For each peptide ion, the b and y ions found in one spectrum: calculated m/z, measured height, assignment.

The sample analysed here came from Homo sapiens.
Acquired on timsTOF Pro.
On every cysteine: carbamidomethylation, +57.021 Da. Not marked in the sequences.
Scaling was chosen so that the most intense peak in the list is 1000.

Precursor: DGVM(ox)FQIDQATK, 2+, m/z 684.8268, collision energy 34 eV
[803.426,1000] "y7";
[675.367,607] "y6";
[272.124,402] "b3";
[950.494,375] "y8";
[807.371,365] "b7";
[419.159,347] "b4";
[694.286,315] "b6";
[1121.493,288] "b10";
[566.228,279] "b5";
[1097.530,201] "y9"

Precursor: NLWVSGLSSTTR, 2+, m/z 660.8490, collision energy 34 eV
[907.484,1000] "y9";
[808.416,846] "y8";
[414.214,713] "b3";
[721.384,516] "y7";
[1093.564,420] "y10";
[513.282,367] "b4";
[464.246,335] "y4";
[551.278,218] "y5"

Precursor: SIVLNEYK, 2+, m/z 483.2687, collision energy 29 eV
[765.414,1000] "y6";
[310.176,676] "y2";
[300.192,595] "b3";
[666.346,567] "y5";
[553.262,557] "y4";
[439.219,406] "y3";
[878.498,119] "y7"

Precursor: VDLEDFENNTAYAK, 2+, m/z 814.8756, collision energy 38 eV
[381.213,1000] "y3";
[218.150,788] "y2";
[781.384,771] "y7";
[572.256,695] "b5";
[452.250,661] "y4";
[1057.495,559] "y9";
[667.341,517] "y6";
[910.427,458] "y8";
[1172.522,415] "y10";
[1301.564,186] "y11"

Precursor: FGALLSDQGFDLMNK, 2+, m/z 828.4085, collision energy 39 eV
[276.134,1000] "b3";
[620.307,762] "y5";
[1154.515,560] "y10";
[389.218,482] "b4";
[824.397,451] "y7";
[832.420,440] "b8";
[952.456,440] "y8";
[1267.599,425] "y11";
[1151.537,415] "b11";
[1508.741,373] "y14";
[392.196,347] "y3";
[1067.483,342] "y9";
[767.376,301] "y6";
[502.302,212] "b5";
[505.280,212] "y4";
[589.334,161] "b6";
[1264.621,52] "b12"

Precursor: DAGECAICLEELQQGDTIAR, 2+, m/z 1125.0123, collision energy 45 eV
[760.395,1000] "y7";
[1130.580,787] "y10";
[604.203,771] "b6";
[1259.623,688] "y11";
[717.287,647] "b7";
[632.336,574] "y6";
[1119.445,500] "b10";
[1248.487,451] "b11";
[877.318,336] "b8";
[888.453,336] "y8"

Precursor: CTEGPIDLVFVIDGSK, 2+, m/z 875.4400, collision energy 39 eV
[765.414,1000] "y7";
[291.166,971] "y3";
[262.086,719] "b2";
[864.483,696] "y8";
[406.193,597] "y4";
[519.277,485] "y5";
[618.346,485] "y6";
[985.466,479] "b9";
[1092.594,456] "y10";
[1302.730,450] "y12";
[448.150,433] "b4";
[391.128,404] "b3";
[1359.752,287] "y13";
[1488.794,275] "y14";
[977.567,251] "y9";
[658.286,193] "b6";
[1132.534,175] "b10"

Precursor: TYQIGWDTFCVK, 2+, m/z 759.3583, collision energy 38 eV
[393.177,1000] "b3";
[1012.456,890] "y8";
[553.280,855] "y4";
[265.118,634] "b2";
[955.434,634] "y7";
[769.355,552] "y6";
[654.328,490] "y5";
[1125.540,379] "y9";
[506.261,317] "b4";
[864.389,262] "b7"

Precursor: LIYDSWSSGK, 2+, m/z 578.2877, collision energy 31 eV
[929.400,1000] "y8";
[378.198,613] "y4";
[651.310,460] "y6";
[766.337,359] "y7";
[291.166,273] "y3";
[1042.484,270] "y9";
[227.175,254] "b2";
[564.278,187] "y5";
[778.377,140] "b6"

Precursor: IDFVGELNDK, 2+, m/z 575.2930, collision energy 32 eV
[774.399,1000] "y7";
[675.331,910] "y6";
[921.468,910] "y8";
[376.183,902] "y3";
[1036.495,744] "y9";
[376.187,737] "b3";
[774.403,586] "b7";
[229.118,436] "b2"

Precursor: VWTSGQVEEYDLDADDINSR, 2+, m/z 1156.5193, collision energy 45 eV
[262.151,1000] "y2";
[719.332,916] "y6";
[286.155,847] "b2";
[659.315,718] "b6";
[531.256,679] "b5";
[758.383,672] "b7";
[1016.468,603] "b9";
[1296.570,603] "y11";
[905.396,595] "y8";
[604.305,588] "y5";
[489.278,557] "y4";
[474.235,527] "b4";
[1133.507,458] "y10";
[1407.643,420] "b12";
[887.426,366] "b8";
[1179.532,366] "b10";
[1018.480,328] "y9";
[790.369,298] "y7";
[1554.655,229] "y13"